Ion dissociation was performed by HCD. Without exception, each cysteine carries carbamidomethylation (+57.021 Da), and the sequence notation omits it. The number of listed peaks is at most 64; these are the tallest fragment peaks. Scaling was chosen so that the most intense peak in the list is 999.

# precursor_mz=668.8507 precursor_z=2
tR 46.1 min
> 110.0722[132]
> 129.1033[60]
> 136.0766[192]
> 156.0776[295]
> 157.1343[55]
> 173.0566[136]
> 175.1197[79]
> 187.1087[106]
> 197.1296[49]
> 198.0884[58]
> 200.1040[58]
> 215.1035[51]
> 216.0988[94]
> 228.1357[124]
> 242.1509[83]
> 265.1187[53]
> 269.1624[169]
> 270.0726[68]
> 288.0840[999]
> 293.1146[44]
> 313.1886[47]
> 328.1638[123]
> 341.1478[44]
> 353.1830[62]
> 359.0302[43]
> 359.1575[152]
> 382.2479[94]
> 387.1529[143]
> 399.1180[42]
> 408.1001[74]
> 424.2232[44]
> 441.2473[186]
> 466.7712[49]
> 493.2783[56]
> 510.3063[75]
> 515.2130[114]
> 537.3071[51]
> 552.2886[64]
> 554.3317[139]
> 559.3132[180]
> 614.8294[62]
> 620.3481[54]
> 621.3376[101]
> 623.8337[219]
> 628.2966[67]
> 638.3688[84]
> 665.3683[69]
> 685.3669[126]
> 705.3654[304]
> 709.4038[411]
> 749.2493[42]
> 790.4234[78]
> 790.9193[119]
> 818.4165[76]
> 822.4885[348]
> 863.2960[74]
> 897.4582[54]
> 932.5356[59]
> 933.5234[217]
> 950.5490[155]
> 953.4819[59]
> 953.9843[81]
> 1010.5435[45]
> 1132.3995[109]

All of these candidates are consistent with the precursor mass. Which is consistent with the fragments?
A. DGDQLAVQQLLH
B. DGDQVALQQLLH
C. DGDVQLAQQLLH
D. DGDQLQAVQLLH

DGDVQLAQQLLH, candidate C. Totals of matched b and y ions: 7 for A, 9 for B, 13 for C and 6 for D.

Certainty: 99%
What each peak is:
* 288.0840 = b3
* 709.4038 = y6
* 822.4885 = y7
* 156.0776 = y1
* 933.5234 = y8-NH3
* 441.2473 = int QLAQ
* 269.1624 = y2
* 950.5490 = y8
* 359.1575 = a4
* 387.1529 = b4
* 173.0566 = b2
* 110.0722 = immonium H
* 228.1357 = int VQ
* 328.1638 = int AQQ
* 515.2130 = b5
* 187.1087 = int DV-CO
* 621.3376 = y5-NH3
* 382.2479 = y3
* 638.3688 = y5
* 242.1509 = int QL
* 510.3063 = y4
* 270.0726 = b3-H2O
* 628.2966 = b6
* 200.1040 = int AQ
* 493.2783 = y4-NH3
* 215.1035 = int DV
* 313.1886 = int QLA